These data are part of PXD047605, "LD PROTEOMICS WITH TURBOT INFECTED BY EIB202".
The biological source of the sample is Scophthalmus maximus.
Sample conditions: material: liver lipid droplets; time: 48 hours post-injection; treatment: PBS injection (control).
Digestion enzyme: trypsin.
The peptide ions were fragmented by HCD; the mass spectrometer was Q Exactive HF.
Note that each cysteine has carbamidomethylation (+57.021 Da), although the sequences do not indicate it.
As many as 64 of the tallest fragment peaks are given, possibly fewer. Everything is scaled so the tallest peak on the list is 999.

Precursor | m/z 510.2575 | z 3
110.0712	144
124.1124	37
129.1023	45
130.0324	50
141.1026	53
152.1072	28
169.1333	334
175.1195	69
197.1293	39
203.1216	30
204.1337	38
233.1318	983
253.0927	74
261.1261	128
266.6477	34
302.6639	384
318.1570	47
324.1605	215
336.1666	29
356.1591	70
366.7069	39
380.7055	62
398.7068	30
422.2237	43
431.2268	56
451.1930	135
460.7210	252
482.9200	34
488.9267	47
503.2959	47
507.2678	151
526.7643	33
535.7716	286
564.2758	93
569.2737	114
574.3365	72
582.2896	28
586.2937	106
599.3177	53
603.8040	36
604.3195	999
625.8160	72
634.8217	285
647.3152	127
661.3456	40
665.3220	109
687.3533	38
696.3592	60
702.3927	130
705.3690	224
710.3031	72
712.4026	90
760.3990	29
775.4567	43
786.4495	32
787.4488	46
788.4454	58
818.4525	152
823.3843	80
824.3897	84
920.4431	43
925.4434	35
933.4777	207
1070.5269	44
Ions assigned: y1 (175.1195); y4 (507.2678); y5 (604.3195); y5(2+) (302.6639); y6 (705.3690); y7 (818.4525); y8 (933.4777); y9 (1070.5269); y9(2+) (535.7716); y10(2+) (586.2937); y11(2+) (634.8217); b2 (261.1261); b6(2+) (356.1591); b7 (824.3897); b8 (925.4434); y6-H2O (687.3533); y9-H2O(2+) (526.7643); y11-H2O(2+) (625.8160); b2-CH4SO (197.1293); b6-CH4SO (647.3152); b7-CH4SO (760.3990); a2 (233.1318); parent-CH4SO(3+) (488.9267); int(HD) (253.0927); int(PTH-H2O) (318.1570); int(PTH) (336.1666); int(PTHD) (451.1930); int(PTHDL) (564.2758); int(PTHDLT) (665.3220); H immonium (110.0712)
Candidates, best first:
#1 M[Oxidation]IPTHDLTPGQFR, probability 0.99
Mods: oxidation on M1
Precursor mass error: +0.2 ppm
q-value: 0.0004
Source protein: Cytochrome c oxidase subunit 2 (COII, C7S7A9)
Protein positions: 122-134
Species: Scophthalmus maximus
Order taken from the database: M1-I2, G10-F12